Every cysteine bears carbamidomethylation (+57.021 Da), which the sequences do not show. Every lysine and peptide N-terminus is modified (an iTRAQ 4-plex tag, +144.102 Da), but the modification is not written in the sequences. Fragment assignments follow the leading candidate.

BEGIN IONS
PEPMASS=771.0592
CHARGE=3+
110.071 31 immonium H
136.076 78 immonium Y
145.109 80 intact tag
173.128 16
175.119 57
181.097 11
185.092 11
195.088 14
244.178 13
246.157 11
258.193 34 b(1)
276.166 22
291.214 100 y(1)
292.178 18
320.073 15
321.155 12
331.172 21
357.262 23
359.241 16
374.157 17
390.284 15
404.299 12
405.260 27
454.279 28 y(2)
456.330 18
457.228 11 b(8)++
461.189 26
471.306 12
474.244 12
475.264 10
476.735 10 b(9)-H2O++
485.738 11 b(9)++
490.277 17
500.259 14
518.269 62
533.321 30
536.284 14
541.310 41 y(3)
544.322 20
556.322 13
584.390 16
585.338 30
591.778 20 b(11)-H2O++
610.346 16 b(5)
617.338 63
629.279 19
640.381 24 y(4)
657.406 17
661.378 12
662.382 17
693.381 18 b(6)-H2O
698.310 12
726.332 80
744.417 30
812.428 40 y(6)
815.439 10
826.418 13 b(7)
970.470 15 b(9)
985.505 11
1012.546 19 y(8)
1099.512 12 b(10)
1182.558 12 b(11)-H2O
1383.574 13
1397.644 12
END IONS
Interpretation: LHSGATDSGETVSIGDVSYK
Confidence: 99%
Runners-up: none
Formula: C93[13C]6H159N25[15N]2O36 | Calculated mass: 2310.1583 Da | Bond coverage: 12 of 19 | From protein: von Willebrand factor A domain-containing protein 8 (Vwa8, Q8CC88) | Precursor neutral mass: 2310.156 Da | Termini: one end was not made by the enzyme

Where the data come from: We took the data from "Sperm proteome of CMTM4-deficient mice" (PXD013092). Biological source: Mus musculus. Conditions of this sample: material: sperm; itraq mix: Cmtm4 knockout and wild type. Enzyme used for proteolysis: trypsin. Instrument: Q Exactive.